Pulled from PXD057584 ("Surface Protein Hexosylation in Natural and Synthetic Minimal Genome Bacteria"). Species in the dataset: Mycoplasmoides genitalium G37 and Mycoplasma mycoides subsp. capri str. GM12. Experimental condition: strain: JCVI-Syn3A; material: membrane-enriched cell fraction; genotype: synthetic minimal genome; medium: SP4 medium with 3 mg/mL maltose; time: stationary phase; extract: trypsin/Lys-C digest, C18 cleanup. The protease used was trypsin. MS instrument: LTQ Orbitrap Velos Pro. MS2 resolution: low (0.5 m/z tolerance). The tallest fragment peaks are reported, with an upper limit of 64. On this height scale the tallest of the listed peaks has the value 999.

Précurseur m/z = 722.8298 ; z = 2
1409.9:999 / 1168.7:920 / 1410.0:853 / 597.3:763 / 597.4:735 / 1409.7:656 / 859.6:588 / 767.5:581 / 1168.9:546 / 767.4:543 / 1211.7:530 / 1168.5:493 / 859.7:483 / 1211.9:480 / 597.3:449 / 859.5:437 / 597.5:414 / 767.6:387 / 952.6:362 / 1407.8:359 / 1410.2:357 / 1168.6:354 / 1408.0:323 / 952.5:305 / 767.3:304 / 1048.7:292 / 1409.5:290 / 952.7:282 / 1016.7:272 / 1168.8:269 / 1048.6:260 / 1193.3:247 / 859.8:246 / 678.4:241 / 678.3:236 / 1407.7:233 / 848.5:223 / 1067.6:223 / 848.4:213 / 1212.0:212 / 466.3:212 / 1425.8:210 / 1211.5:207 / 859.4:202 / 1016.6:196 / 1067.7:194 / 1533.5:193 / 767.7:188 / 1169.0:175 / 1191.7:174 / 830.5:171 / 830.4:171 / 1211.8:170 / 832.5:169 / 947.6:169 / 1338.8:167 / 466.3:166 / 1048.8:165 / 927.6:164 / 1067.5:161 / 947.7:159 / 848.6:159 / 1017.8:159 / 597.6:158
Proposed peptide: FETDGQGIMQYR
Probability correct: 90%
Close rivals: none close
Mods: none
Elemental formula: C62H93N17O21S
Calculated monoisotopic mass: 1443.6453 Da
Mass error: -0.2 ppm
Share of listed intensity explained: 17%
Backbone bonds with an ion: 6 of 11
Measured neutral mass: 1443.645 Da
Order not fixed by the main ion series: F1-E2, G5-Q6, G7-I8, Q10-R12
Peak identities:
y10+ 1168.7
y4+ 597.3
y6+ 767.5
y8+ 952.6
b6+ 678.4
b8+ 848.5
y9+ 1067.6
y3+ 466.3
b8-H2O+ 830.5